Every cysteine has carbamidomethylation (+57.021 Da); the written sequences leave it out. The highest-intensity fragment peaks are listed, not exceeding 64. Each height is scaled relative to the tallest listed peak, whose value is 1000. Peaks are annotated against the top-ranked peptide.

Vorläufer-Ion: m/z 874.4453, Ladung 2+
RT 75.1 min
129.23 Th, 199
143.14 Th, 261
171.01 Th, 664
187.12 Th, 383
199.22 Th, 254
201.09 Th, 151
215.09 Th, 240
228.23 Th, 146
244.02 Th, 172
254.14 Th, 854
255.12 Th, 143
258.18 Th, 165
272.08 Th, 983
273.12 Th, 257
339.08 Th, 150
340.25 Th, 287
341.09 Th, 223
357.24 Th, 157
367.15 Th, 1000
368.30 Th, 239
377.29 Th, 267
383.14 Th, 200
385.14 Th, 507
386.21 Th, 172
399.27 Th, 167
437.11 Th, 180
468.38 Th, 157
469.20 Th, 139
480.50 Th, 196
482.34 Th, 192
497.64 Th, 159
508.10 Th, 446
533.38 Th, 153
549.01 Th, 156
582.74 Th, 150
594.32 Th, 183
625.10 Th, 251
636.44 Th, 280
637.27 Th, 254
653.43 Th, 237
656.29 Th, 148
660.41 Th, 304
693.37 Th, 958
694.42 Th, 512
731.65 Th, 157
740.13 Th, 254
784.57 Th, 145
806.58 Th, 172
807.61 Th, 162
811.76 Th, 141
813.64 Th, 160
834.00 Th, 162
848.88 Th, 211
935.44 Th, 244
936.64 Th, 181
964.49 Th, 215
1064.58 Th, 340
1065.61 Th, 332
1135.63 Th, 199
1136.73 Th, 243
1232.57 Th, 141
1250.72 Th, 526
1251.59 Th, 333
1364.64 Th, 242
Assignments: y3 +TEK (377.29), y4 +M (508.10), y6 +GA (636.44), y7 +G (693.37), y8 +L (806.58), y9 +E (935.44), y9(2+) (468.38), y10 +E (1064.58), y11 +A (1135.63), y12 +D (1250.72), b2 +AV (171.01), b3 +T (272.08), b4 +I (385.14), b8 (813.64), y1-H2O (129.23), y2-H2O (258.18), y12-H2O (1232.57), b3-H2O (254.14), b4-H2O (367.15), b5-H2O (480.50), a2 (143.14), a3 (244.02), a4 (357.24), a7 (656.29), b4-H2O iso1 (368.30), b4 iso1 (386.21), y7 iso1 (694.42), y12 iso1 (1251.59)
Peptide candidates:
1. AVTIIDAEELGGAMTEK - very strong, 99%
Modified residues: none
Calculated monoisotopic mass: 1746.8710 Da
Error: +2.9 ppm
Bonds covered: 12 of 16
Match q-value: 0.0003
Neutral mass: 1746.876 Da

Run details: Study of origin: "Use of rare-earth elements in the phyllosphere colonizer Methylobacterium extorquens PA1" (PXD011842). The specimen is from Methylorubrum extorquens PA1. Sample conditions: strain: PA1; material: bacterial cells. Enzyme: trypsin. Fragmentation was carried out by HCD, with Orbitrap Fusion as the instrument. Fragments were measured at unit resolution, so match them within 0.5 m/z.